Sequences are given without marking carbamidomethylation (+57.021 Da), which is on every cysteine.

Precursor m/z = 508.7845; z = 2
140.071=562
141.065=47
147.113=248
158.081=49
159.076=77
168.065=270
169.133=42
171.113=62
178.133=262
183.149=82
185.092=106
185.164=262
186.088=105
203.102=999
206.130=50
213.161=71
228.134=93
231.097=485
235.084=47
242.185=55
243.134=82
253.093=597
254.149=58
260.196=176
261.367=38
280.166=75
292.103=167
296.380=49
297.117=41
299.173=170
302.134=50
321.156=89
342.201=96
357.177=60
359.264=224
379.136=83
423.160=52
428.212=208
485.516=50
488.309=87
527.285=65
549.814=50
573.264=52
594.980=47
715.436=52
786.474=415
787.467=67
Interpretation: TEANLEVLK
Estimated probability: 99%
Modified residues: none | Formula: C44H77N11O16 | Explained intensity: 46% | Cleavages seen: 6 of 8 | Source protein: Deoxyribonuclease TATDN1 (TATDN1, Q6P1N9) | Protein positions: 202-210 | Taxon: Homo sapiens | Order taken from the database: T1-E2, N4-L5
Annotation:
  203.102 a(2)
  231.097 b(2)
  786.474 y(7)
  147.113 y(1)
  359.264 y(3)
  428.212 internal-EANL
  260.196 y(2)
  299.173 internal-ANL
  342.201 internal-LEV
  488.309 y(4)
  357.177 internal-NLE
  242.185 y(2)-H2O
  715.436 y(6)
  302.134 b(3)

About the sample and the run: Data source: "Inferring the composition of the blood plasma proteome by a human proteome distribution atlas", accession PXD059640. Origin (species): Homo sapiens. The proteins had been digested by trypsin. Measured on Q Exactive (HCD).